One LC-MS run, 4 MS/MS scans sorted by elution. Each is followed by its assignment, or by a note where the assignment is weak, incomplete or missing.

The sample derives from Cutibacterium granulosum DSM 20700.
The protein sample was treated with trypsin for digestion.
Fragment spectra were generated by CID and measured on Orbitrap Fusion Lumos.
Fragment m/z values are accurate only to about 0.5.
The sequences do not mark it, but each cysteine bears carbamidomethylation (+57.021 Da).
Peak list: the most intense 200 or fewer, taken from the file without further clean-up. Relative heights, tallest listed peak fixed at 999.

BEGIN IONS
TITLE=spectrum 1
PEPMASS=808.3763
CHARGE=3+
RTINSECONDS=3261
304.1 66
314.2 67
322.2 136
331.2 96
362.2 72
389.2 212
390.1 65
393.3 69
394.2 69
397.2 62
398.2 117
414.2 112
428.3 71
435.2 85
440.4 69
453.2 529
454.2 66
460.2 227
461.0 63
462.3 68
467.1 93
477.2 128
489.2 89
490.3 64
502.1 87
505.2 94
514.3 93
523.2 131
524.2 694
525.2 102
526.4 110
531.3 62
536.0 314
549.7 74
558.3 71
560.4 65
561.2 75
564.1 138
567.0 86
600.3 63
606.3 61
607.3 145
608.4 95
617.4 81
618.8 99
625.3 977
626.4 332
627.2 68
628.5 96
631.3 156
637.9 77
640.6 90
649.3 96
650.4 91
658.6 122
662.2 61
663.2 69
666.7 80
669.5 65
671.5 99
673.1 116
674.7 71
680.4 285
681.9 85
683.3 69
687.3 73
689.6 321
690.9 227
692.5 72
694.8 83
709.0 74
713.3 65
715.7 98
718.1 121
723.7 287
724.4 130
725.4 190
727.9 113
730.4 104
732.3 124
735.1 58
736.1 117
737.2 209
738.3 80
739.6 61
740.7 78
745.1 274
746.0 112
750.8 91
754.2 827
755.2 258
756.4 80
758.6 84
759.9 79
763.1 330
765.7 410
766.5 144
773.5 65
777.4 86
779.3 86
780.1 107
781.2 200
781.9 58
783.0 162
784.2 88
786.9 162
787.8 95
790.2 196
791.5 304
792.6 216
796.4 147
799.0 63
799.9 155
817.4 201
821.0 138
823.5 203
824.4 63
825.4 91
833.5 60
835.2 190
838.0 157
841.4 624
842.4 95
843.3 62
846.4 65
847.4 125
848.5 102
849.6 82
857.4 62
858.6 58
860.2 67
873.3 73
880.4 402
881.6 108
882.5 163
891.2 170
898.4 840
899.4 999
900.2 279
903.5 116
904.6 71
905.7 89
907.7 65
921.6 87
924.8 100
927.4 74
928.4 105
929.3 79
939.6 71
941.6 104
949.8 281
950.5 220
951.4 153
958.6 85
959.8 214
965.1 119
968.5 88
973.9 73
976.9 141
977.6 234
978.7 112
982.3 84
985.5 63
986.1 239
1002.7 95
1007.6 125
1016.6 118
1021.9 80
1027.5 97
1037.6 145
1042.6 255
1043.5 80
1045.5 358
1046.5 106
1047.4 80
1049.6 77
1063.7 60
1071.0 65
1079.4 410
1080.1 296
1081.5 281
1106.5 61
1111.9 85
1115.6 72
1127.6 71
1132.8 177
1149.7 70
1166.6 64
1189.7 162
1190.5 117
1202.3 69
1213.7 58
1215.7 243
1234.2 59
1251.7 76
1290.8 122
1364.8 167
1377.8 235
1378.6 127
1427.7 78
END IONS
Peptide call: TTEYLTHPVFTSFGSETAMM(ox)R at M+1
Match probability: 0.80
Other candidates: TTEYLTHPVFTSFGSETAM(ox)MR at M+1 (0.20)
Identified fragments under the best match: 314.2 (b3-H2O), 322.2 (y2), 435.2 (y3-H2O), 453.2 (y3), 454.2 (y3 isotope), 477.2 (b4-H2O), 524.2 (y4), 525.2 (y4 isotope), 567.0 (y10 2+), 607.3 (y5-H2O), 617.4 (y11 2+), 625.3 (y5), 626.4 (y5 isotope), 689.6 (b12 2+), 690.9 (y12 2+), 754.2 (y6), 755.2 (y6 isotope), 763.1 (b13 2+), 791.5 (b14 2+), 835.2 (b15 2+), 841.4 (y7), 842.4 (y7 isotope), 846.4 (b7), 857.4 (y15 2+), 880.4 (y8-H2O), 881.6 (y8-H2O isotope), 898.4 (y8), 899.4 (b16 2+), 985.5 (b18 2+), 1027.5 (y9-H2O), 1042.6 (b9), 1043.5 (b9 isotope), 1045.5 (y9), 1046.5 (y9 isotope), 1189.7 (b10), 1190.5 (b10 isotope), 1377.8 (b12), 1378.6 (b12 isotope)

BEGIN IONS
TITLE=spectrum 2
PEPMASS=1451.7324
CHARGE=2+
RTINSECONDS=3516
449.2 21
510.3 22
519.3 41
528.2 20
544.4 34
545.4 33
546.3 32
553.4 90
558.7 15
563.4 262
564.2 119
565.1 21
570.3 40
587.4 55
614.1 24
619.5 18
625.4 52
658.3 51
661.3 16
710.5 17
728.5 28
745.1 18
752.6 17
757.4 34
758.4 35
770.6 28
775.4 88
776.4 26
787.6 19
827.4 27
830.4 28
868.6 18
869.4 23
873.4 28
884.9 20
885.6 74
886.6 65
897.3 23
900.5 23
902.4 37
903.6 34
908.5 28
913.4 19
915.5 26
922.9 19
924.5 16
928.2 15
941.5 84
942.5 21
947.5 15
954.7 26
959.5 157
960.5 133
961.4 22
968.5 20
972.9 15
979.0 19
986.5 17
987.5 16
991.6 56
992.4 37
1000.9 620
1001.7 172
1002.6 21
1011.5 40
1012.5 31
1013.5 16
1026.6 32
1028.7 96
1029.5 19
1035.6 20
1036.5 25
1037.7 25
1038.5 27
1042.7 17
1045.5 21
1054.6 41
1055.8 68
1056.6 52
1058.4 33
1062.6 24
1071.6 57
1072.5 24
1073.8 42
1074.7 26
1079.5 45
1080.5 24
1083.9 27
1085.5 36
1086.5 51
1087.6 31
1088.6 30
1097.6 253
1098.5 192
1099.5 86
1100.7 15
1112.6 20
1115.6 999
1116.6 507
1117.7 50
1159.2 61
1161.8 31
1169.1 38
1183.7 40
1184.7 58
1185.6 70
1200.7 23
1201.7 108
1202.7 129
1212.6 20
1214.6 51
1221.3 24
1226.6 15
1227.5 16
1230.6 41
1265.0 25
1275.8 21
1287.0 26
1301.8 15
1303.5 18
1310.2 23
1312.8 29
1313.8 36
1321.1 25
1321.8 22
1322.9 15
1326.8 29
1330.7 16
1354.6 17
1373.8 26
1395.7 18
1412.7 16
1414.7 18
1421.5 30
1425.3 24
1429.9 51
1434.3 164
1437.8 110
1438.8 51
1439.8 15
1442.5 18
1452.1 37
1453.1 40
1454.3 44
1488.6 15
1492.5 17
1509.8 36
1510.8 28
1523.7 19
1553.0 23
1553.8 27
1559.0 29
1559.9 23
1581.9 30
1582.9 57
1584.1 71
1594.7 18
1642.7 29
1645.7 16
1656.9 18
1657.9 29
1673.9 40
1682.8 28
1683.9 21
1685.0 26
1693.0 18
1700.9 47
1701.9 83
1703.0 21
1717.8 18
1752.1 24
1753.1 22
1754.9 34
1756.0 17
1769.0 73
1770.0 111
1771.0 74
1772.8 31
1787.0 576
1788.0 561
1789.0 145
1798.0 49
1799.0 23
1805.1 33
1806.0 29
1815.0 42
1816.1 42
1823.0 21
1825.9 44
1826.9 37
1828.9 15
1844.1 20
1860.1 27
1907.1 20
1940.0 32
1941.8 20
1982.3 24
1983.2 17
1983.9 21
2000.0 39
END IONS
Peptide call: YNPVLAEDGKNPFLLDSPRPDTTWR at M+1
Match probability: 0.98
Other candidates: none
Mods: none; Elemental formula: C131H197N35O40; Monoisotopic mass: 2900.4457 Da; Residues whose order the peaks leave open: Y1-L5, A6-D8, P12-L15, P18-R19, P20-D21, T22-R25
Identified fragments: 563.4 (y4), 564.2 (y4 isotope), 570.3 (b5-NH3), 587.4 (b5), 757.4 (y6-H2O), 758.4 (y6-NH3), 775.4 (y6), 776.4 (y6 isotope), 902.4 (b8), 941.5 (b9-H2O), 959.5 (b9), 1000.9 (y17 2+), 1028.7 (y8), 1029.5 (y8 isotope), 1087.6 (b10), 1097.6 (y9-H2O), 1098.5 (y9-H2O isotope), 1115.6 (y9), 1116.6 (y9 isotope), 1183.7 (b11-H2O), 1184.7 (b11-NH3), 1201.7 (b11), 1230.6 (y10), 1326.8 (y11-NH3), 1700.9 (y14), 1769.0 (b16-H2O), 1770.0 (b16-NH3), 1771.0 (b16-NH3 isotope), 1787.0 (b16), 1788.0 (b16 isotope), 1815.0 (y15), 1816.1 (y15 isotope)

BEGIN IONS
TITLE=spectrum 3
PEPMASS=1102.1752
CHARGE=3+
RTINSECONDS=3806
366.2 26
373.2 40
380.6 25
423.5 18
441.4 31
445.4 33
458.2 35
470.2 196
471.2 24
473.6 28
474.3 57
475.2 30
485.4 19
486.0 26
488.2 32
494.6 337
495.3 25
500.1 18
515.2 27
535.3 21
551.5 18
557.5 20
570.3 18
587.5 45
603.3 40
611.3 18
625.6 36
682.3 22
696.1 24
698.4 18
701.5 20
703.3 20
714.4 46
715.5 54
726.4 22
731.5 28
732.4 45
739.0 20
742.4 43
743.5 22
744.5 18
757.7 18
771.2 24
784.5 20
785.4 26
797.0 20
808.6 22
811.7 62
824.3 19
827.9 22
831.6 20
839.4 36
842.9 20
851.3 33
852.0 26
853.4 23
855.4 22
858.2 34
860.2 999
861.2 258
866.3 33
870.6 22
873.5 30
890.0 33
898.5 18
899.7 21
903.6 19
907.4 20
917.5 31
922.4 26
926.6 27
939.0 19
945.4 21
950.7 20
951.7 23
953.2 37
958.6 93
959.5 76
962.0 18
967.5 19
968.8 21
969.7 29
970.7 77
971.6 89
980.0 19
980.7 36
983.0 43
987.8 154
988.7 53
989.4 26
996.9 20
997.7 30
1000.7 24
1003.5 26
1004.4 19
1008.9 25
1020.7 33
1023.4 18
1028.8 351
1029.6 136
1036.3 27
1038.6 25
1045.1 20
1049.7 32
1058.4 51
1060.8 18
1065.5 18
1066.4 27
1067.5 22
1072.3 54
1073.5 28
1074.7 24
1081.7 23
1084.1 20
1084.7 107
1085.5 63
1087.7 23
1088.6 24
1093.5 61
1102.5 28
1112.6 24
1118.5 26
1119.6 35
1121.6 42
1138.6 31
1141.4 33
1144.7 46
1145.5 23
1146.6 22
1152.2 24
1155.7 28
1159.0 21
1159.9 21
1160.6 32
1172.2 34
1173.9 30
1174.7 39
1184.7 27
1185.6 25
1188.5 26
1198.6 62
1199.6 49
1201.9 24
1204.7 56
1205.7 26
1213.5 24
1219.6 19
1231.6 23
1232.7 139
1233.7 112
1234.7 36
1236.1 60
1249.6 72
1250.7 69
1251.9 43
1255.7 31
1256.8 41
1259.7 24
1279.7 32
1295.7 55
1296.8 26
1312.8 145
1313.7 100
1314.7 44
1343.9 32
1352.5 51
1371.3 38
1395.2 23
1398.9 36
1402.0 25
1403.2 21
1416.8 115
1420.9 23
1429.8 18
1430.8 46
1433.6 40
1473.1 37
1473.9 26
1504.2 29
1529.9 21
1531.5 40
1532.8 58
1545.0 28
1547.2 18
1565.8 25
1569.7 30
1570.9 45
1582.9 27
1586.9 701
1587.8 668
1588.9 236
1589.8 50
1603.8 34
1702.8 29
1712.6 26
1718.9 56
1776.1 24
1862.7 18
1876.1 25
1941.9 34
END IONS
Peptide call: SRRPVYLDMMPPCN(deam)GGCPAGENIQEWLR
Match probability: 0.85
Other candidates: something unlisted (0.15)
Mods: deamidation on N14; Elemental formula: C140H218N42O43S4; Monoisotopic mass: 3303.5046 Da; Residues whose order the peaks leave open: S1-D8, P11-C13, G16-C17, P18-A19, N22-E25, W26-R28
Identified fragments: 474.3 (y3), 494.6 (b8 2+), 860.2 (b14 2+), 958.6 (y7), 987.8 (b8), 988.7 (b8 isotope), 1028.8 (y18 2+), 1087.7 (y8), 1144.7 (y9), 1145.5 (y9 isotope), 1232.7 (b10-NH3), 1233.7 (b10-NH3 isotope), 1249.6 (b10), 1250.7 (b10 isotope), 1312.8 (y11), 1313.7 (y11 isotope), 1529.9 (y13), 1586.9 (y14), 1587.8 (y14 isotope), 1603.8 (b13), 1718.9 (b14)

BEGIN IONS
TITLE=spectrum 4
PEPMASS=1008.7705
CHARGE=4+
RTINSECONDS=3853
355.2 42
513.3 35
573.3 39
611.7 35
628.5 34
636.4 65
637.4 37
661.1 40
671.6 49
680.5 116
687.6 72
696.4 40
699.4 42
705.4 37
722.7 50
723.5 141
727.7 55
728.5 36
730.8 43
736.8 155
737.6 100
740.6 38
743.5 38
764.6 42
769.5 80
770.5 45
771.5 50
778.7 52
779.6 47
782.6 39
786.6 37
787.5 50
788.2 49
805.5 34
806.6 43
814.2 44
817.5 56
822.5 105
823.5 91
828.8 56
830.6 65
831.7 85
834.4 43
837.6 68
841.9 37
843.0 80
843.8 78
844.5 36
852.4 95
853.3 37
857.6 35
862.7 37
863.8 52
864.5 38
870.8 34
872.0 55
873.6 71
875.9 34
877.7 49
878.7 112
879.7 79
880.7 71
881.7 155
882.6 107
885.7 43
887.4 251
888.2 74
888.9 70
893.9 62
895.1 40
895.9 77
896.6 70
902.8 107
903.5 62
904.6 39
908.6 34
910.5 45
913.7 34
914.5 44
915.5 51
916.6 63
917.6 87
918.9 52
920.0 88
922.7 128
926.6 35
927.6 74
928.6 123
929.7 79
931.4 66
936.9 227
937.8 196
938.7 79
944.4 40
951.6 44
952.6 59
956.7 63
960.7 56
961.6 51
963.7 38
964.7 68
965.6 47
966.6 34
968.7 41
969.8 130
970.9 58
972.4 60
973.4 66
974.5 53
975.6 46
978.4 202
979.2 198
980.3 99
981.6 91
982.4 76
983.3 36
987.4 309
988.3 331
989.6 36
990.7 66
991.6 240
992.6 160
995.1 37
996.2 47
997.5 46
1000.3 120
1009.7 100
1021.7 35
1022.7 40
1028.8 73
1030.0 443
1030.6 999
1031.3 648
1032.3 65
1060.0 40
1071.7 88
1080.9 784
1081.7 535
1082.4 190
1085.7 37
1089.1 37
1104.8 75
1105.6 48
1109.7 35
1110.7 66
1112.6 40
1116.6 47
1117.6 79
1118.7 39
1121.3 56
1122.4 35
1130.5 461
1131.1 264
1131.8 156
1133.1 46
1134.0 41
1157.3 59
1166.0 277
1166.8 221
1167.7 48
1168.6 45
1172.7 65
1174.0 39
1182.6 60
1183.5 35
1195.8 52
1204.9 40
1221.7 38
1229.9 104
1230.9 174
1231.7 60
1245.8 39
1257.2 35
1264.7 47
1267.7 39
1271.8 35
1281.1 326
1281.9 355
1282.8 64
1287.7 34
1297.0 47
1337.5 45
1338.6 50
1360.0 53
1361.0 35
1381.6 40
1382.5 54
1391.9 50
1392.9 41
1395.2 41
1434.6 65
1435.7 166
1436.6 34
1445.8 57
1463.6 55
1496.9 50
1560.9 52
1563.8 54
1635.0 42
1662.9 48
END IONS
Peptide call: IRQDN(deam)AAFLSQNITEAVTPTVPEGYVHVYHQYTIR
Match probability: 0.45
Other candidates: IRQ(deam)DNAAFLSQNITEAVTPTVPEGYVHVYHQYTIR (0.25); something unlisted (0.30)
Identified fragments under the best match: 513.3 (b4), 680.5 (y5 or b12 2+), 699.4 (b6), 736.8 (b13 2+), 817.5 (y6), 881.7 (y14 2+), 887.4 (b16 2+), 917.6 (b8), 936.9 (b17 2+), 978.4 (b18-H2O 2+), 981.6 (y16 2+), 987.4 (b18 2+), 1030.0 (y17 2+), 1071.7 (y18-H2O 2+), 1080.9 (y18 2+), 1117.6 (b10), 1118.7 (b10 isotope), 1130.5 (y19 2+), 1166.0 (y20 2+), 1229.9 (y21 2+), 1281.1 (y22 2+)